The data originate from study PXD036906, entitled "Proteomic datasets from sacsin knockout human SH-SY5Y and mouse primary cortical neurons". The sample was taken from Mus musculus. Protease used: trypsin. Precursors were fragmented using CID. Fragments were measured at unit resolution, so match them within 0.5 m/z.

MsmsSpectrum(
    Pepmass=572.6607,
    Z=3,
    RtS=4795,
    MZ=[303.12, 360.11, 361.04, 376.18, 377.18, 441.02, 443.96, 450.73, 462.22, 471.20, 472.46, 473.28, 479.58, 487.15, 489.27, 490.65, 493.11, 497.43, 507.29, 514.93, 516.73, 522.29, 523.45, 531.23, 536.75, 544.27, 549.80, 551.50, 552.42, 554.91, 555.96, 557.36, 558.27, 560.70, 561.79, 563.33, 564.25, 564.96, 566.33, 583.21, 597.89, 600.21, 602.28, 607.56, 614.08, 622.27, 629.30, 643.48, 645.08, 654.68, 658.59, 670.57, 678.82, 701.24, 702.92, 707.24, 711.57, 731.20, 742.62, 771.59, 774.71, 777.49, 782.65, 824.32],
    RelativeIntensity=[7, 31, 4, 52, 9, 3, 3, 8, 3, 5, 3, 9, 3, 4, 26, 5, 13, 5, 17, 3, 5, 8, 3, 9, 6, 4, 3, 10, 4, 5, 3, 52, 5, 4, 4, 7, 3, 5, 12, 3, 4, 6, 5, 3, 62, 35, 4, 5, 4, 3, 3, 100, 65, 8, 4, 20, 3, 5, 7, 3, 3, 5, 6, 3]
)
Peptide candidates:
* (tmt)-ETNVQVLMVLGAGR (fairly high)
Mods: a TMT 6/10/11-plex tag on the N-terminus | Molecular formula: C71[13C]4H131N20[15N]O22S | Calculated monoisotopic mass: 1714.9603 Da | Precursor error: -0.0 ppm | Bonds covered: 6 of 13 | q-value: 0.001 | Source protein: Protein arginine N-methyltransferase 5 (Prmt5, Q8CIG8) | Location: 355-368
Labelled peaks: 303.12 = y3 | 360.11 = y4 | 361.04 = y4 isotope | 450.73 = b6++ | 473.28 = y5 | 507.29 = b7++ | 522.29 = y10++ | 622.27 = b9++ | 678.82 = b10++ | 707.24 = b11++